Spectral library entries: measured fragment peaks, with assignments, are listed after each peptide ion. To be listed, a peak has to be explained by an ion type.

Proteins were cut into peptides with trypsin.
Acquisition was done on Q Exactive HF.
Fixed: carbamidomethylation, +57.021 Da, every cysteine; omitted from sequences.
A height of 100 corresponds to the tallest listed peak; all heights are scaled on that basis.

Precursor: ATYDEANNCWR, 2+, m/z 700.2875
136.076, 100% = Y immonium; 145.097, 15% = a(2); 173.092, 20% = b(2);
175.119, 31% = y(1); 521.228, 8% = y(3); 635.270, 9% = y(4);
749.307, 21% = y(5); 820.347, 34% = y(6); 949.385, 34% = y(7);
1064.417, 34% = y(8); 1227.479, 22% = y(9)
Est. probability: 0.99

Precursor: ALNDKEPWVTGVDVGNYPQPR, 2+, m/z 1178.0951
175.120, 4% = y(1); 185.129, 4% = b(2); 226.118, 3% = int(PQ);
272.173, 7% = y(2); 358.171, 8% = int(NDK); 414.198, 13% = b(4);
487.217, 3% = int(NDKE); 497.285, 7% = y(4); 542.294, 7% = b(5);
643.343, 3% = a(6); 653.325, 18% = b(6)-H2O; 654.320, 4% = b(6)-NH3;
671.335, 41% = b(6); 831.409, 9% = y(7); 930.476, 20% = y(8);
1045.492, 10% = y(9); 1053.525, 4% = b(9); 1169.578, 4% = p-NH3²⁺;
1201.605, 14% = y(11); 1302.643, 31% = y(12); 1401.691, 9% = y(13);
1587.781, 7% = y(14); 1684.840, 100% = y(15); 1813.888, 17% = y(16)
Est. probability: 0.99

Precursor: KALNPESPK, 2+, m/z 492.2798
70.066, 16% = P immonium; 84.045, 12% = E-H2O immonium; 84.081, 100% = K-NH3 immonium;
86.097, 15% = L/I immonium; 101.107, 7% = a(1); 129.102, 72% = y(1)-H2O;
130.086, 3% = y(1)-NH3; 147.112, 11% = y(1); 226.156, 3% = y(2)-H2O;
244.167, 11% = y(2); 314.136, 2% = int(PES); 331.197, 7% = y(3);
410.238, 2% = b(4)-NH3; 483.767, 7% = p-NH3²⁺; 557.295, 12% = y(5);
671.337, 3% = y(6); 740.387, 3% = b(7); 784.419, 6% = y(7)
Est. probability: 0.99

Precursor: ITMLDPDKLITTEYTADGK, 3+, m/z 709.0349
147.112, 39% = y(1); 185.092, 16% = int(DP-CO); 186.124, 32% = y(2)-H2O;
187.144, 78% = a(2); 197.128, 62% = b(2)-H2O; 204.135, 62% = y(2);
213.086, 27% = int(DP); 215.138, 92% = b(2); 319.160, 38% = y(3);
328.169, 36% = b(3)-H2O; 341.179, 65% = int(PDK); 360.158, 26% = int(MLD);
390.195, 41% = y(4); 454.265, 45% = int(PDKL); 491.243, 42% = y(5);
654.301, 52% = y(6); 776.394, 60% = y(14)²⁺; 783.339, 50% = y(7);
884.404, 48% = y(8); 914.450, 28% = b(8); 985.440, 100% = y(9);
1027.551, 55% = b(9); 1098.539, 48% = y(10)
Est. probability: 0.90